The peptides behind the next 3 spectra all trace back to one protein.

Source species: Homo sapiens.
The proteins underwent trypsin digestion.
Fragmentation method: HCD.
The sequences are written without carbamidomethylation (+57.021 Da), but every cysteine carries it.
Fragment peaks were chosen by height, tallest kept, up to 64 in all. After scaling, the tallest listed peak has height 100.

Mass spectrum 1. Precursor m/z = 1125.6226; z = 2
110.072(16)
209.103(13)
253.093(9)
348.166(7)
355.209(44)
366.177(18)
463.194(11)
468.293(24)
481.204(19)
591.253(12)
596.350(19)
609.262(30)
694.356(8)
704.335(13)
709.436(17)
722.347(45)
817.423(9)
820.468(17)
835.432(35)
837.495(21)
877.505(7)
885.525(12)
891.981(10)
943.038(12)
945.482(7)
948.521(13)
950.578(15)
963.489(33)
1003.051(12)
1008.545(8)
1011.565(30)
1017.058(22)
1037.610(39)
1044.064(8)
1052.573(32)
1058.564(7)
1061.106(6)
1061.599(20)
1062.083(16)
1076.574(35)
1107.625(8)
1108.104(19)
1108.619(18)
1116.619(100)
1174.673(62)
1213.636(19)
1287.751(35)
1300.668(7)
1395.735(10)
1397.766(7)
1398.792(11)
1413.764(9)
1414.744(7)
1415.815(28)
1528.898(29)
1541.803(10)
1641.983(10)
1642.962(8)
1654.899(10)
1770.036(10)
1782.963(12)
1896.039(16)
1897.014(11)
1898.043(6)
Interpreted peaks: 1116.62: precursor-H2O²⁺, 1174.67: y10, 722.35: b6, 355.21: y3, 1037.61: y9, 1287.75: y11, 835.43: b7, 1076.57: b9, 963.49: b8, 1052.57: b18²⁺, 609.26: b5, 1011.57: y17²⁺, 1528.90: y13, 1415.82: y12, 468.29: y4, 1017.06: b17²⁺, 837.50: y7, 481.20: b4, 596.35: y5, 1213.64: b10, 366.18: b3, 820.47: y7-NH3, 709.44: y6, 110.07: imm(H), 1896.04: b16, 950.58: y8, 209.10: int. HA, 704.34: b6-H2O, 948.52: b16²⁺, 1003.05: y17-NH3²⁺, 943.04: y16²⁺, 1782.96: b15, 591.25: b5-H2O, 885.53: y15²⁺, 463.19: b4-H2O, 1398.79: y12-NH3, 891.98: b15²⁺, 1770.04: y15, 1395.74: b12-H2O, 1641.98: y14, 1654.90: b14, 1541.80: b13, 253.09: int. HD, 1413.76: b12, 817.42: b7-H2O, 1008.55: b17-NH3²⁺, 1044.06: b18-NH3²⁺, 694.36: a6, 348.17: b3-H2O, 945.48: b8-H2O, 1300.67: b11, 1058.56: b9-H2O, 1061.11: y18²⁺
Assignment: EVHDQLLQLHSIQLQLHAK, probability 0.99

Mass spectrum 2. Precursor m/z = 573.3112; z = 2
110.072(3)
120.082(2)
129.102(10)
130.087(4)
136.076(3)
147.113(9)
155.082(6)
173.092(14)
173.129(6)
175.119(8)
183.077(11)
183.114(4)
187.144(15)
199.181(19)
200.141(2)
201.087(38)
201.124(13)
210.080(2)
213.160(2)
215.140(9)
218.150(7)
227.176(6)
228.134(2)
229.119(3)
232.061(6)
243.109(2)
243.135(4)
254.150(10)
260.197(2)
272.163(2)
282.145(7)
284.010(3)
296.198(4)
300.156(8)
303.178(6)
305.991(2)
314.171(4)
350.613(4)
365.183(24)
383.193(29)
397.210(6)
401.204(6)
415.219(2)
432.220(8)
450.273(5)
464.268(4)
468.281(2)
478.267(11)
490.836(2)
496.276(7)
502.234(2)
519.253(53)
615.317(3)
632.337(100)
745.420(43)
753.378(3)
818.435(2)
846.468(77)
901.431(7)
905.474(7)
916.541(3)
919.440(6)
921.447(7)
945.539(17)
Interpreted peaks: 632.34: y5, 846.47: y7, 519.25: y4, 745.42: y6, 201.09: b2, 383.19: b4-H2O, 199.18: int. IL-CO, 945.54: y8, 187.14: int. TI-CO, 173.09: a2, 201.12: int. VT, 183.08: b2-H2O, 215.14: int. TI, 175.12: y1, 300.16: b3, 432.22: y3, 496.28: b5-H2O, 282.15: b3-H2O, 227.18: int. IL, 173.13: int. VT-CO, 401.20: b4, 303.18: y2, 183.11: int. VT-H2O, 464.27: y8-H2O²⁺, 272.16: a3
Assignment: EAVTILSQ[+0.9840]QR, probability 0.90 or EAVTILSQQ[+0.9840]R, probability 0.05
Positional isomers that this scan does not fully resolve.

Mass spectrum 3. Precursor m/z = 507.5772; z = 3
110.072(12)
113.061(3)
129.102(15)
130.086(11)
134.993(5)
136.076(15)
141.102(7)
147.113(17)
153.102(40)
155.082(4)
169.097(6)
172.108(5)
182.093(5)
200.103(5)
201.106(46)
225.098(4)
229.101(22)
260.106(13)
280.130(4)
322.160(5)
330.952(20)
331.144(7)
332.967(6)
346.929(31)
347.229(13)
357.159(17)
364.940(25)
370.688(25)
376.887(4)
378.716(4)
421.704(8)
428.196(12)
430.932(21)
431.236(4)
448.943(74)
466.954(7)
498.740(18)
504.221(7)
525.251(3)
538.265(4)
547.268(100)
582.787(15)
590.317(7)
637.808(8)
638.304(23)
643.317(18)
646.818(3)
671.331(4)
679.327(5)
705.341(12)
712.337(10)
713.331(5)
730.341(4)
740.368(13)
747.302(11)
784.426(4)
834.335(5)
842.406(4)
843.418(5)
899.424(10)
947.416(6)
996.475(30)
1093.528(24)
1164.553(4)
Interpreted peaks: 547.27: y10²⁺, 201.11: a2, 996.48: y9, 1093.53: y10, 638.30: y12-NH3²⁺, 229.10: b2, 498.74: y9²⁺, 147.11: y1, 357.16: b3, 582.79: y11²⁺, 129.10: y1-H2O, 347.23: y3, 260.11: int. MQ, 705.34: y6, 110.07: imm(H), 428.20: b4, 130.09: y1-NH3, 899.42: y8, 712.34: y13²⁺, 637.81: y12-H2O²⁺, 421.70: y7²⁺, 590.32: y5, 141.10: int. AP-CO, 331.14: int. MQA, 504.22: int. PPGHD, 169.10: int. AP, 172.11: int. QA-CO, 200.10: int. QA, 679.33: b7, 842.41: y7, 155.08: int. PG, 538.27: y10-H2O²⁺, 1164.55: y11, 525.25: b5, 646.82: y12²⁺
Assignment: PMQAPPGHDQDSLK, probability 0.99

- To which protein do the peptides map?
  Golgi-associated PDZ and coiled-coil motif-containing protein (GOPC, Q9HD26).

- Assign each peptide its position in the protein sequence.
  EVHDQLLQLHSIQLQLHAK (118-136), PMQAPPGHDQDSLK (265-278), EAVTILSQQR (351-360).

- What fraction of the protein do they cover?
  They cover 43 of 462 residues (9%).